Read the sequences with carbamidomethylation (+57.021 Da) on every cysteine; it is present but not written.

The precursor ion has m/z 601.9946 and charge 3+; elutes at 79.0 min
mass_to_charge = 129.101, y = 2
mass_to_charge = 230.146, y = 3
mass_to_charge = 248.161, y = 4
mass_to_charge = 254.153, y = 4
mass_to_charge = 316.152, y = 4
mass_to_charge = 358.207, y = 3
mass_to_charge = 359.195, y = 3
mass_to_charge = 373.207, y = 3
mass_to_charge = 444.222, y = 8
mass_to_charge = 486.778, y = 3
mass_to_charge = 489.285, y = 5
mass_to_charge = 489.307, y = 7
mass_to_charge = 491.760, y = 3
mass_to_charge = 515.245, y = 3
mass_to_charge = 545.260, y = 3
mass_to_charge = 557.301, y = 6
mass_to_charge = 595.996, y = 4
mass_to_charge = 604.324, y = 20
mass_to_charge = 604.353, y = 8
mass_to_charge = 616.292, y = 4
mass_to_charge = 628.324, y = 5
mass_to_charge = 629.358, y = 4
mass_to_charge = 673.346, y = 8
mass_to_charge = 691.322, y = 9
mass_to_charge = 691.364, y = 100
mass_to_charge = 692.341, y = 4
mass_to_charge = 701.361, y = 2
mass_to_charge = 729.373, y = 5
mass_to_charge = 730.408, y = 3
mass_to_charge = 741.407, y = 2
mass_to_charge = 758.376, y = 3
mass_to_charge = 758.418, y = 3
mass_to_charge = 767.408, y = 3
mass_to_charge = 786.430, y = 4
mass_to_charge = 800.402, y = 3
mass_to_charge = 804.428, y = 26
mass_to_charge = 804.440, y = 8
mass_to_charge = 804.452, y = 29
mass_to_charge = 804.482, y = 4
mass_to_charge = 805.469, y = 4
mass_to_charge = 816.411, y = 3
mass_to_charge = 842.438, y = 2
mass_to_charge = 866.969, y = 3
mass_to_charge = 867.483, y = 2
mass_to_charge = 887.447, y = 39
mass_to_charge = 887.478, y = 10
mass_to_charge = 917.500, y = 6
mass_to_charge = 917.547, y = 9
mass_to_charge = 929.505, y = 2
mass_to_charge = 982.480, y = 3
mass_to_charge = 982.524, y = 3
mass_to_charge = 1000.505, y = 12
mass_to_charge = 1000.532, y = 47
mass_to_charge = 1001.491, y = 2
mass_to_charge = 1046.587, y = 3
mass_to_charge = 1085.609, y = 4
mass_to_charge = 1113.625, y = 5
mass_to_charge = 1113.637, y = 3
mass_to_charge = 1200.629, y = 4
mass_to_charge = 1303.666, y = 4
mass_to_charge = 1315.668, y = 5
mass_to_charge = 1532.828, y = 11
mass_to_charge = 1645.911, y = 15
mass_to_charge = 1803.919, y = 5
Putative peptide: ASLTKQEELLSDLQTK (99%)
Mods: none; Elemental formula: C77H134N20O29; Calculated monoisotopic mass: 1802.9626 Da; Share of listed intensity explained: 71%; Bonds covered: 13 of 15; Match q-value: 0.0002; Protein's organism: Fasciola hepatica; Neutral mass: 1802.962 Da
Peaks accounted for: y1-H2O (129.101); y2-H2O (230.146); y2 (248.161); b3-H2O (254.153); int LSD (316.152); y3-H2O (358.207); y3-NH3 (359.195); b4 (373.207); b8++ (444.222); y4 (489.307); b9-H2O++ (491.760); int KQEE (515.245); b10++ (557.301); p-H2O+++ (595.996); y5 (604.324); b6 (629.358); y6-H2O (673.346); y6 (691.364); a7 (730.408); b7 (758.418); y7-H2O (786.430); y7 (804.452); y15++ (866.969); b8 (887.447); y8 (917.547); b9-H2O (982.524); b9 (1000.532); y9 (1046.587); b10 (1113.625); b11 (1200.629); y11 (1303.666); b12 (1315.668); y13 (1532.828); y14 (1645.911)

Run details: Origin (species): Fasciola hepatica. Sample details: material: extracellular vesicles from excretory-secretory products; time: adult stage, 5 h culture; extract: gravity flow dialysis isolation. The enzyme used for digestion was trypsin.